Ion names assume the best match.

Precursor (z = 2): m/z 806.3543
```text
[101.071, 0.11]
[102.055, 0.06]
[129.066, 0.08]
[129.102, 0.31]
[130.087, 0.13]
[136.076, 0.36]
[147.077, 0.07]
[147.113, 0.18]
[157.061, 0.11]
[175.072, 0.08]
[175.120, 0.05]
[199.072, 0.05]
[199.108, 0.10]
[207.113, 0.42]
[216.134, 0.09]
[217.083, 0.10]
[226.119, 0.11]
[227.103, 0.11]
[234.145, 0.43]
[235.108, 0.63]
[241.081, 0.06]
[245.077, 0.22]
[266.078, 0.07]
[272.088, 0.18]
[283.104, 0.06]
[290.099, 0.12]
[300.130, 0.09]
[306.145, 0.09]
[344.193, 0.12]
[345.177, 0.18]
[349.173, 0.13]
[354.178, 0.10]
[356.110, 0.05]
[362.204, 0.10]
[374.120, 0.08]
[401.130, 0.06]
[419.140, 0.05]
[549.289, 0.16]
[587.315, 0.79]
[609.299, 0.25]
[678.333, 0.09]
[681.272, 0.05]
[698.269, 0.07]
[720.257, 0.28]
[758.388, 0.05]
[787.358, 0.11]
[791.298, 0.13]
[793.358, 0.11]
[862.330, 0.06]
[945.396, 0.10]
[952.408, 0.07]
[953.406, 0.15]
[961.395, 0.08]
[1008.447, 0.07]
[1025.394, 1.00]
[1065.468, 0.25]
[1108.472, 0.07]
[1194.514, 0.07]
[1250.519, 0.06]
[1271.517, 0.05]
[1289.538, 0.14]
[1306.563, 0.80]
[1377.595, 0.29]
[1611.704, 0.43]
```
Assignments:
mz,ion
147.11,y(1)
234.15,y(2)
362.20,y(3)
587.32,y(5)
952.41,y(8)
1306.56,y(11)
1377.60,y(12)
235.11,b(2)
306.15,b(3)
1025.39,b(9)
129.10,y(1)-H2O
130.09,y(1)-NH3
216.13,y(2)-H2O
344.19,y(3)-H2O
345.18,y(3)-NH3
1289.54,y(11)-NH3
207.11,a(2)
1611.70,p
199.11,int(PE-CO)
226.12,int(PQ)
227.10,int(PE)
354.18,int(PQQ)
720.26,int(PEQNND[+21.9819])
101.07,imm Q
102.06,imm E
136.08,imm Y
Ranking:
- YAAPEQNNDPQQSK plus a sodium ion in place of a proton (+21.982 Da), site not determined - highly likely, 90%

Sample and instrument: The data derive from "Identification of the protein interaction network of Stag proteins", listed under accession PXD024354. The material is from Homo sapiens. Digested with trypsin. The instrument in this experiment was Q Exactive. Peaks come from MaxQuant's processed lists, in which most multiply charged fragments are given as 1+.